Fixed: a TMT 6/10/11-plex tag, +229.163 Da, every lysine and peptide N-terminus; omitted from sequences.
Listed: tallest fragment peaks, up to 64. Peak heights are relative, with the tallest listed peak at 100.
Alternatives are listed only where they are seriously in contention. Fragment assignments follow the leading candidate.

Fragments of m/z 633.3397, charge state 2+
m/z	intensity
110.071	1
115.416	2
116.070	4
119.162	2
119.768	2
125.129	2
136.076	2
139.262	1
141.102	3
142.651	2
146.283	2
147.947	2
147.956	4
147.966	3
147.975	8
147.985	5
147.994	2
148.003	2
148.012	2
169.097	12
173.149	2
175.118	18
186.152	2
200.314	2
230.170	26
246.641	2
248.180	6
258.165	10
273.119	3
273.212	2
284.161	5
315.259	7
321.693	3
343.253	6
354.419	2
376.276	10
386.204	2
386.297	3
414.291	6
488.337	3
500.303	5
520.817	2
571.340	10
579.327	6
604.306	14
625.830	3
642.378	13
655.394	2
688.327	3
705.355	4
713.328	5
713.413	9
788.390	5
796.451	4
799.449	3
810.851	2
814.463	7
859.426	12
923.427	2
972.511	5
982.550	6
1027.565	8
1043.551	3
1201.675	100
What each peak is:
mz,ion
175.118,y1
230.170,intact tag
273.119,y2-17
315.259,a1
343.253,b1
386.204,y3-17
386.297,a2
414.291,b2
604.306,y6
655.394,b5-64
688.327,y7-17
705.355,y7
788.390,y8-64
799.449,b7-64
859.426,y9-64
923.427,y9
1027.565,b9-64
Top candidate: LAM[Oxidation]TGSGIDR
Certainty: 99%
PTMs: oxidation on M3 | Precursor mass error: +0.0 ppm | Explained intensity: 30% | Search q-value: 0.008 | Residues the ladder does not order: G5-D9

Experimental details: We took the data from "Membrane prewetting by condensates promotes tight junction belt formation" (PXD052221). Source organism: Canis lupus familiaris. Recorded for this sample: strain: MDCK-II. The protease used was trypsin. Instrument of acquisition: Orbitrap Fusion Lumos.